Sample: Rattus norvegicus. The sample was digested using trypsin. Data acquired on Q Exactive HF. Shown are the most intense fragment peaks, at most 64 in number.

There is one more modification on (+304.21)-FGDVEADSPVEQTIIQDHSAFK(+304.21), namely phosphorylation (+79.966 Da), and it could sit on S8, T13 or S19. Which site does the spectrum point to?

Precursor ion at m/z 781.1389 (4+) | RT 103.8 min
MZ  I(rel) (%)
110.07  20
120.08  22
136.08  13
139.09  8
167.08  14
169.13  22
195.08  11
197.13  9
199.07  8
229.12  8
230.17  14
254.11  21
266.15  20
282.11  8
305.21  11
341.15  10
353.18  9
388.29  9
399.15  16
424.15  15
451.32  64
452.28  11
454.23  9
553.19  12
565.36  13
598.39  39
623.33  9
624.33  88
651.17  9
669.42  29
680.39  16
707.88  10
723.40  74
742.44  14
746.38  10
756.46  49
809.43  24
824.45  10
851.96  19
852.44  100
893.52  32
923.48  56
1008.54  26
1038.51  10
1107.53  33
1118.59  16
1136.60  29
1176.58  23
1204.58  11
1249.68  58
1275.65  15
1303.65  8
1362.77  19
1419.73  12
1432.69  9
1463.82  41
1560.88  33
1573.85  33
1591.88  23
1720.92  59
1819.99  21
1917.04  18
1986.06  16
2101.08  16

The signal assigned to y10 at 1463.82, y11 at 1591.88 and y12 at 1720.92 is compatible with S8 and not with T13. Supporting ion data: y4 at 756.46, y8 at 1249.68 and y12 at 1720.92. Fit: S8, not S19. Site: S8. Peptide: (+304.21)-FGDVEADS(+79.97)PVEQTIIQDHSAFK(+304.21).

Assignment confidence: 0.99
Ion assignments:
imm. H: 110.07
imm. F: 120.08
internal-PV-CO: 169.13
internal-PV: 197.13
internal-VE: 229.12
whole tag: 305.21
y1: 451.32
b1: 452.28
internal-PVEQ: 454.23
y2: 598.39
b3: 624.33
y3: 669.42
b4: 723.40
y4: 756.46
a5: 824.45
y12-H2O(2+): 851.96
b5: 852.44
y5: 893.52
b6: 923.48
y6: 1008.54
b7: 1038.51
b8-H3PO4: 1107.53
y7-H2O: 1118.59
y7: 1136.60
b9-H3PO4: 1204.58
y8: 1249.68
b10-H3PO4: 1303.65
y9: 1362.77
b11-H3PO4: 1432.69
y10: 1463.82
y11: 1591.88
y12: 1720.92
y13: 1819.99
y14: 1917.04
y15-H3PO4: 1986.06
y16-H3PO4: 2101.08